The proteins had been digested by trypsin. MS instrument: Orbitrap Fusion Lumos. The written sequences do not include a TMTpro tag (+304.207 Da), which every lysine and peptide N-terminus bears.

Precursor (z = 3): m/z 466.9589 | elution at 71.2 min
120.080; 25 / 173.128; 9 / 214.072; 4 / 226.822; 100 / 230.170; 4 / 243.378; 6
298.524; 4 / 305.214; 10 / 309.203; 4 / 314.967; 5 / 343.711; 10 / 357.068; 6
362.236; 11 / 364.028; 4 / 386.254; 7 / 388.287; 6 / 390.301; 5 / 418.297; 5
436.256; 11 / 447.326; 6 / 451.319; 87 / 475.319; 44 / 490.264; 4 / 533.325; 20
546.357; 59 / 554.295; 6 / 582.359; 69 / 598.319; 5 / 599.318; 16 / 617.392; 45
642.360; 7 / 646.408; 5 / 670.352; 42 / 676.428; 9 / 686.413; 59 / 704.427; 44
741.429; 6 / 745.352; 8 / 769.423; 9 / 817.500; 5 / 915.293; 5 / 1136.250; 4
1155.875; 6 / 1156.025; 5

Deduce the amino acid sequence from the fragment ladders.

Taking the precursor at m/z 466.9589 with its charge of 3+, we get a neutral mass of 1397.855 Da.

Series: b; read from: N-terminus; start: a proton (1.007):
b1 362.236: +361.229 = G with the terminal +304.21
b2 475.319: +113.083 = L/I
b3 546.357: +71.038 = A
b4 617.392: +71.035 = A
b5 704.427: +87.035 = S
b6 817.500: +113.073 = L/I
Last b -> MH+ - H2O (whole peptide): 563.35 = a gap that could be K(+304.21) + M

Sequence with mass gaps: GLAASL{563.35}. Read L as L or I.

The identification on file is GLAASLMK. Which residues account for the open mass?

MK[+304.2071] weighs 563.343, for the gap of 563.35.
Its calculated mass is 1397.856 Da, and the precursor gives 1397.855.

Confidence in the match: 99%
Assignments: 451.319 = y1; 582.359 = y2; 686.413 = b5-H2O; 546.357 = b3; 617.392 = b4; 704.427 = b5; 475.319 = b2; 362.236 = b1; 305.214 = tag ion; 676.428 = a5; 447.326 = a2; 817.500 = b6